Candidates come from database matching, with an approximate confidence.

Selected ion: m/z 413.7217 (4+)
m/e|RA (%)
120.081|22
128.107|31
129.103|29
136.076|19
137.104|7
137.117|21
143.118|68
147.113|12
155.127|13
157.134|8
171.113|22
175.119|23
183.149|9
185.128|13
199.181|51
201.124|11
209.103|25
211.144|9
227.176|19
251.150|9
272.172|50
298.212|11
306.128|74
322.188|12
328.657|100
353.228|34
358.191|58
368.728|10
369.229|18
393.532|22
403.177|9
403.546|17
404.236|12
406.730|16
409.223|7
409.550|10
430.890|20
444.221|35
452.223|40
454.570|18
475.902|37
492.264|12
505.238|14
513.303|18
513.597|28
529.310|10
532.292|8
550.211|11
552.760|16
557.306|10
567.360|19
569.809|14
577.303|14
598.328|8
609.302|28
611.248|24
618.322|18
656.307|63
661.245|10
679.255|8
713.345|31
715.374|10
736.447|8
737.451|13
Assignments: 175.119 y1 | 199.181 a2 | 227.176 b2 | 272.172 y2 | 298.212 b3 | 322.188 IAH internal | 409.223 precursor-H2O⁴⁺ | 452.223 y11³⁺ | 475.902 y12³⁺ | 513.597 y13³⁺ | 529.310 y4 | 552.760 y9²⁺ | 577.303 y10-CH4SO²⁺ | 609.302 y10²⁺ | 713.345 y12²⁺
Top hit: LIAHINEM(+15.99)GQKEPR
Probability correct: 99%
Modifications: oxidation on M8
Mass error: +3.9 ppm
Matched intensity: 26%
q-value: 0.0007
Observed mass: 1650.858 Da
Order not shown by the fragments: N6-Q10, K11-E12

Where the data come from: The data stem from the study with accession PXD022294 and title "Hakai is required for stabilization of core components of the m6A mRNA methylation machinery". The sample derives from Drosophila melanogaster. Sample conditions: strain: S2R+; material: cells; silac mix: Hakai knockdown (heavy) vs lacZ control knockdown (light), forward. Proteins were proteolysed with trypsin. Fragment spectra were generated by HCD and measured on Q Exactive Plus.